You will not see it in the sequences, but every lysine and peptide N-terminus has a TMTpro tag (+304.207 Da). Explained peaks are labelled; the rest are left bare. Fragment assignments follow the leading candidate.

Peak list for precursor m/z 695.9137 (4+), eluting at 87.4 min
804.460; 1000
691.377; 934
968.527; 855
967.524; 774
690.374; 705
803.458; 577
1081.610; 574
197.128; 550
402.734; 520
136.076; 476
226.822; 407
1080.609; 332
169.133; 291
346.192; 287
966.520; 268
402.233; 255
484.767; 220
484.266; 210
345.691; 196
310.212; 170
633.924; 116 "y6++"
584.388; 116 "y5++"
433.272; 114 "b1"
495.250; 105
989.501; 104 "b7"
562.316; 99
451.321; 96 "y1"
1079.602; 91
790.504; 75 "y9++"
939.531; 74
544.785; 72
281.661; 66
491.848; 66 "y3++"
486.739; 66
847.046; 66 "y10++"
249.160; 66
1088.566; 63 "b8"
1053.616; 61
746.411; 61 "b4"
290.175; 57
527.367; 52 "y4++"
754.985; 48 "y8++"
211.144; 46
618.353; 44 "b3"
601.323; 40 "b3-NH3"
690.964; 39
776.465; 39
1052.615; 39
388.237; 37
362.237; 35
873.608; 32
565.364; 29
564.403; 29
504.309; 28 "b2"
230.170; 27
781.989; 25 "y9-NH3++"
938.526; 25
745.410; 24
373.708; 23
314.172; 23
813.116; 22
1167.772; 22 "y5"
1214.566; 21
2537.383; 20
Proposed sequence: QANQGGEVLAEIVNAVKK
Match probability: 90%
PTMs: only the fixed ones
Intensity explained: 9%
Backbone bonds with an ion: 13 of 17
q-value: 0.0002
Observed mass: 2779.626 Da
Residues the ladder does not order: G5-E7, E11-I12, V16-K17

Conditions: Species of origin: Bdellovibrio bacteriovorus HD100. Conditions of this sample: strain: HD100 and K-12 MG1655; material: cell pellet; genotype: wild type; medium: Ca/HEPES buffer. The peptides come from proteins digested with trypsin. Instrument for these spectra: Orbitrap Fusion Lumos.